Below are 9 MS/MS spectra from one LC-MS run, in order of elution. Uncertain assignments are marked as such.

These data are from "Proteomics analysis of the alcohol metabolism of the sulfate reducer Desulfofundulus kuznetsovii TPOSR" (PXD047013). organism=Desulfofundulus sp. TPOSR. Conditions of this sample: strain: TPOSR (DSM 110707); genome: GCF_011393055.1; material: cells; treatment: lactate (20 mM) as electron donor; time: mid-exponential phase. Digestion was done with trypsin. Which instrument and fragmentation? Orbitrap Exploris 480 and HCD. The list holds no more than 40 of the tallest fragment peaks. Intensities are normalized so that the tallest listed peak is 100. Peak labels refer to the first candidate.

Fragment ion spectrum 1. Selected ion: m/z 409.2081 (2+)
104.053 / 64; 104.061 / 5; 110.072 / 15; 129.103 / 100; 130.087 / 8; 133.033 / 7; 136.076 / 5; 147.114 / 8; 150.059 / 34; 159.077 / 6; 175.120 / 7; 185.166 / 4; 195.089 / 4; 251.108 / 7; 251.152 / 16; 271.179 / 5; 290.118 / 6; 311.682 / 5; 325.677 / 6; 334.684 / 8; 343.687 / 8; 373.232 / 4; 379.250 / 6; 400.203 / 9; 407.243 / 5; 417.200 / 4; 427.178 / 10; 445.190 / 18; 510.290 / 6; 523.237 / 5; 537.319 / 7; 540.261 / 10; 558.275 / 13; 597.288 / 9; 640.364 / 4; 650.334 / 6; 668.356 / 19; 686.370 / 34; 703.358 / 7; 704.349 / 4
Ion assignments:
ion	m/z
y1 +M	150.059
y2 +T	251.108
y4 +HG	445.190
y5 +L	558.275
y6 +K	686.370
y6^2	343.687
b3 +MKL	373.232
b4 +H	510.290
b6 +GT	668.356
b6^2	334.684
y3-18	290.118
y4-18	427.178
y5-18	540.261
b6-18^2	325.677
a6	640.364
precursor-18^2	400.203
internal GT	159.077
internal HG	195.089
internal LH	251.152
internal KLH	379.250
M immonium	104.053
H immonium	110.072
Leading candidate: MKLHGTM (0.99)
Mods: none
Formula: C34H60N10O9S2
Precursor neutral mass: 816.402 Da

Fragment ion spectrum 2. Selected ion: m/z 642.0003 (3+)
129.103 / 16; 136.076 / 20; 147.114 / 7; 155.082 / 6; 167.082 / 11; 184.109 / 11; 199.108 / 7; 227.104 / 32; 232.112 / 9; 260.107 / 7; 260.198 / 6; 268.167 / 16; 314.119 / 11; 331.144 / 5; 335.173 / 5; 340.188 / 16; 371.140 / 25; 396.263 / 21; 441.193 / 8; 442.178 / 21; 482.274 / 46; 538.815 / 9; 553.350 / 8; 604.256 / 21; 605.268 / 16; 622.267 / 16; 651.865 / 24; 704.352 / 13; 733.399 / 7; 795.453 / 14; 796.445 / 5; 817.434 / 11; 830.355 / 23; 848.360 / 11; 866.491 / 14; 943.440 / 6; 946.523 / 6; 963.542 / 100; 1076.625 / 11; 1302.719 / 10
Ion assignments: none
Leading candidate: no confident match
Precursor neutral mass: 1922.979 Da

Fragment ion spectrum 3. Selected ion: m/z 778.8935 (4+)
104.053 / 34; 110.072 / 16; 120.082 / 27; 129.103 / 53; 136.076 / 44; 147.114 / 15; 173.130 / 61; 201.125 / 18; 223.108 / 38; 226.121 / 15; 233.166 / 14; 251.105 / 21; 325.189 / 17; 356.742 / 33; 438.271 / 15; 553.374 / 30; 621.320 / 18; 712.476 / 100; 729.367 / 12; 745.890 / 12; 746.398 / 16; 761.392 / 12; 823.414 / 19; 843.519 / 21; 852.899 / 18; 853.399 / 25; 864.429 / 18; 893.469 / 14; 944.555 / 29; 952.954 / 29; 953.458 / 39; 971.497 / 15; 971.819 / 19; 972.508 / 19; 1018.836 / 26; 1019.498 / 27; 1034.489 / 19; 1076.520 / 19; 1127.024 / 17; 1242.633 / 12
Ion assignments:
ion	m/z
y1 +K	147.114
y6	712.476
y6^2	356.742
y7 +M	843.519
y24^3	971.497
b2 +SL	201.125
b16^2	952.954
b17^2 +Y	1034.489
y1-18	129.103
b19-17^2	1127.024
a2	173.130
internal PQ	226.121
internal PQV	325.189
internal PQVL	438.271
M immonium	104.053
H immonium	110.072
F immonium	120.082
Y immonium	136.076
b16^2 isotope	953.458
Leading candidate: SLGPFEPHRLHLDEM(ox)EYTTMPQVLKK (0.20); SLGPFEPHRLH(ox)LDEMEYTTMPQVLKK (0.05); SLGPFEPH(ox)RLHLDEMEYTTMPQVLKK (0.05)
The site of the modification is ambiguous.
Precursor neutral mass: 3111.545 Da

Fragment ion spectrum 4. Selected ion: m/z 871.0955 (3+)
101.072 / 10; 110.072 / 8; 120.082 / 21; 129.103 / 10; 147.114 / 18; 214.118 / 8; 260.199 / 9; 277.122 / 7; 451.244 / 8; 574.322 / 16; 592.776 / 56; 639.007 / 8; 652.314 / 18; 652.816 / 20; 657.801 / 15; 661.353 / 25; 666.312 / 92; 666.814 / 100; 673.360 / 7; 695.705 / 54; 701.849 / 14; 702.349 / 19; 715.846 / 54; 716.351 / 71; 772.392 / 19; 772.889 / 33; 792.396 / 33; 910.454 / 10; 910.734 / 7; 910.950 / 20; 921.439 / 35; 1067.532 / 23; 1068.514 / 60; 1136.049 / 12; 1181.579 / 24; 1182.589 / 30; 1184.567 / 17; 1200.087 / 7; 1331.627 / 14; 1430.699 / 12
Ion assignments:
ion	m/z
y1 +K	147.114
y2 +I	260.199
y5 +GQE	574.322
y6 +S	661.353
y7 +M	792.396
y8 +E	921.439
y9 +F	1068.514
y10 +I	1181.579
b2 +VN	214.118
b10	1184.567
b10^2	592.776
b11 +F	1331.627
b11^2	666.312
b12 +V	1430.699
b12^2	715.846
b13^2 +I	772.392
b15^2 +FE	910.454
y1-18	129.103
b11-17^2	657.801
internal EF	277.122
Q immonium	101.072
H immonium	110.072
F immonium	120.082
b11^2 isotope	666.814
b12^2 isotope	716.351
b13^2 isotope	772.889
b15^2 isotope	910.950
y10 isotope	1182.589
Leading candidate: VNQHFGRSEEFVIFEMSGQEIK (0.99)
Mods: none
Formula: C116H175N31O36S
Precursor neutral mass: 2610.265 Da

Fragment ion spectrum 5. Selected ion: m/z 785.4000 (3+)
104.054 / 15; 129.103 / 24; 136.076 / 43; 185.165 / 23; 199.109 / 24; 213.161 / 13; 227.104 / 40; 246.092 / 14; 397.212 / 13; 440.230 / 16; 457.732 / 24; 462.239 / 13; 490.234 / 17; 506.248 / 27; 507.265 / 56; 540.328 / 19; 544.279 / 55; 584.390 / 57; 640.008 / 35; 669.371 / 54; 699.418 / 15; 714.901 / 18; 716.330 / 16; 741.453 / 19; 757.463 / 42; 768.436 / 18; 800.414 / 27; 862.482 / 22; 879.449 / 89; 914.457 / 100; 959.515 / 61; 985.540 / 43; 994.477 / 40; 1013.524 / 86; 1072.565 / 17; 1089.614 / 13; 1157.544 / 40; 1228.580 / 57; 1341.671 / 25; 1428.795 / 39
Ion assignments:
ion	m/z
b5	540.328
b6 +E	669.371
b7 +M	800.414
b8 +N	914.457
b8^2	457.732
b9 +V	1013.524
b9^2	507.265
y1-18	129.103
M immonium	104.054
Y immonium	136.076
Leading candidate: RAQALEMNVIAYDPFINEEK at M+3 (0.70); RAQALEMNVIAYDPFIN(deam)EEK at M+2 (0.10)
Either deamidation, or the instrument picked a heavier isotope.
Precursor neutral mass: 2353.178 Da (M+3 peak)

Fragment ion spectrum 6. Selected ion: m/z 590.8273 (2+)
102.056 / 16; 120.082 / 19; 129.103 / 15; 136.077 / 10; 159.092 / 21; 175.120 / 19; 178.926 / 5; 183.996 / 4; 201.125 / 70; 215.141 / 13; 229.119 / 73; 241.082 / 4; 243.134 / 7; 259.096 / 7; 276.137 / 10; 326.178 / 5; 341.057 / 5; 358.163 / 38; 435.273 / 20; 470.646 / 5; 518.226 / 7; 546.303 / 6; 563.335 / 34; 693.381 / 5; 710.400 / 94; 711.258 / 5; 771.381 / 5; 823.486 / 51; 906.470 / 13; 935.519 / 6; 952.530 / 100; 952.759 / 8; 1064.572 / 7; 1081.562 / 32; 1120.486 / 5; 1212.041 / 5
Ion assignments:
ion	m/z
y1 +R	175.120
y3 +FL	435.273
y4 +Q	563.335
y5 +F	710.400
y6 +I	823.486
y7 +E	952.530
b2 +VE	229.119
b3 +E	358.163
y4-17	546.303
y5-17	693.381
a2	201.125
internal EI-28	215.141
internal EE-18	241.082
internal EI	243.134
internal EE	259.096
internal FQ	276.137
E immonium	102.056
F immonium	120.082
Leading candidate: VEEIFQFLR (0.99)
Mods: none
Formula: C56H85N13O15
Precursor neutral mass: 1179.640 Da

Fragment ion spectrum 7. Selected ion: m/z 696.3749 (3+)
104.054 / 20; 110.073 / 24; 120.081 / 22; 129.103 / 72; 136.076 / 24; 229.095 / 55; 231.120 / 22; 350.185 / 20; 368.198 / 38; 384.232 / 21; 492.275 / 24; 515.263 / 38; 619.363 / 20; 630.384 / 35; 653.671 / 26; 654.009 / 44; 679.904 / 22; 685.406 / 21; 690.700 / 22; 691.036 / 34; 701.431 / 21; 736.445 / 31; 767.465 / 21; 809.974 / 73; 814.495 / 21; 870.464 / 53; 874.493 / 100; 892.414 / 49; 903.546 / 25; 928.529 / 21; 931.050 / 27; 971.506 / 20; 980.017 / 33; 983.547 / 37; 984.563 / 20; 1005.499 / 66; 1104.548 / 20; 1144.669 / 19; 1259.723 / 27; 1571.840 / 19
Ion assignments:
ion	m/z
y5	630.384
y6 +H	767.465
y6^2	384.232
y7 +C	870.464
y8 +L	983.547
y8^2	492.275
y17^2	980.017
y17^3	653.671
b8	892.414
b9 +I	1005.499
b10 +V	1104.548
y1-18	129.103
y17-17^2	971.506
precursor-17^3	690.700
H immonium	110.073
Y immonium	136.076
y17^3 isotope	654.009
precursor-17^3 isotope	691.036
Leading candidate: KGDYIDEAIVLCHDVLRK (0.90)
Mods: none
Formula: C92H151N25O28S
Precursor neutral mass: 2086.103 Da

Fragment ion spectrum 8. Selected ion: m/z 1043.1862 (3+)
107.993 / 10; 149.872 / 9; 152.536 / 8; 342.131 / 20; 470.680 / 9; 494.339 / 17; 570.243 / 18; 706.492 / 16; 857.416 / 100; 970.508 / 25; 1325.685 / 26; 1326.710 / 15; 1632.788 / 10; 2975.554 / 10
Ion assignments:
ion	m/z
y8	857.416
y9 +I	970.508
b5	494.339
b7 +IV	706.492
b12	1325.685
internal PDE	342.131
internal PDEID	570.243
Leading candidate: IPIVAIVDTNC(pam)DPDEIDYVIPGNDDAIR at M+1 (0.60)
Precursor neutral mass: 3126.537 Da (M+1 peak)

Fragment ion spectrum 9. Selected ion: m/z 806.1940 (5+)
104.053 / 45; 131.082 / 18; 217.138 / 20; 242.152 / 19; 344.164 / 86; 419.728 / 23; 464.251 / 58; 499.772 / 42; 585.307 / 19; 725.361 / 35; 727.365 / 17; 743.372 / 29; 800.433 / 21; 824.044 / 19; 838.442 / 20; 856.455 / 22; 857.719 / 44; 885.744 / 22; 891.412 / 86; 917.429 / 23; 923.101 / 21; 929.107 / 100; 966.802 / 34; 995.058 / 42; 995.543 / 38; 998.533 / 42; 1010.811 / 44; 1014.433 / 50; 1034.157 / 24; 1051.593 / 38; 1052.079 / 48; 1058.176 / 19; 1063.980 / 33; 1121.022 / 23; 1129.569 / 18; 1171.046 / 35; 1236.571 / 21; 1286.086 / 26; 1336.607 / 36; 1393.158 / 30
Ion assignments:
ion	m/z
y3 +PPM	344.164
y19^2	1014.433
y20^2 +V	1063.980
y22^2 +TL	1171.046
y23^3 +E	824.044
y24^2 +T	1286.086
y24^3	857.719
y25^2 +T	1336.607
y25^3	891.412
y26^2 +L	1393.158
y26^3	929.107
y27^3 +I	966.802
y29^3 +AM	1034.157
b6	585.307
b8 +AS	743.372
b9 +I	856.455
b11 +AA	998.533
b12 +M	1129.569
b8-18	725.361
b9-18	838.442
a2	131.082
internal LQ	242.152
M immonium	104.053
Leading candidate: SALQNAASIAAMILTTETLVAEKPEKEKDTGMGGGMPPM with a calcium ion in place of two protons (+37.947 Da); the site is not settled (0.40)
Precursor neutral mass: 4025.934 Da